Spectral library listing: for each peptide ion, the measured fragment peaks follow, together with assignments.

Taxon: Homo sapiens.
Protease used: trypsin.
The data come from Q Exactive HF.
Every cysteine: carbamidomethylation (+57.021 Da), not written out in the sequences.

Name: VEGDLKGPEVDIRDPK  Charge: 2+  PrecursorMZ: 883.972
110.072	10	?
125.068	5	?
129.103	59	y1-H2O
130.087	4	y1-NH3
136.076	5	?
138.056	4	?
147.113	14	y1
175.120	9	?
201.124	12	a2
226.156	15	y2-H2O
229.119	18	b2
242.186	11	internal LK
244.167	70	y2
286.141	7	b3
302.101	9	internal EGD
374.242	5	?
375.241	5	?
385.219	10	internal DIR
387.191	7	?
401.168	31	b4
415.183	11	internal EGDL
486.257	16	a5
496.245	4	b5-H2O
500.282	4	?
514.251	13	b5
595.299	4	?
627.348	20	y11^2
628.380	52	y5
642.347	7	b6
681.359	4	b7-H2O
683.890	15	y12^2
699.369	17	b7
732.315	5	?
743.411	9	y6
762.392	42	b14^2
769.918	12	y14^2
819.457	7	?
819.929	9	?
820.417	6	?
825.417	5	?
834.440	6	y15^2
837.936	7	?
838.423	4	?
842.479	8	y7
851.456	7	?
851.944	4	?
865.423	6	?
866.444	7	?
874.965	18	precursor-H2O^2
875.943	4	?
997.497	8	?
1010.529	6	?
1068.570	37	y9
1107.582	8	y10-H2O
1108.570	7	y10-NH3
1123.609	6	?
1125.594	100	y10
1139.563	22	b11
1253.696	24	y11
1254.683	11	?
1295.663	4	?
1366.766	5	y12
1523.776	46	b14
1538.810	5	y14
Confidence in the match: confident, 99%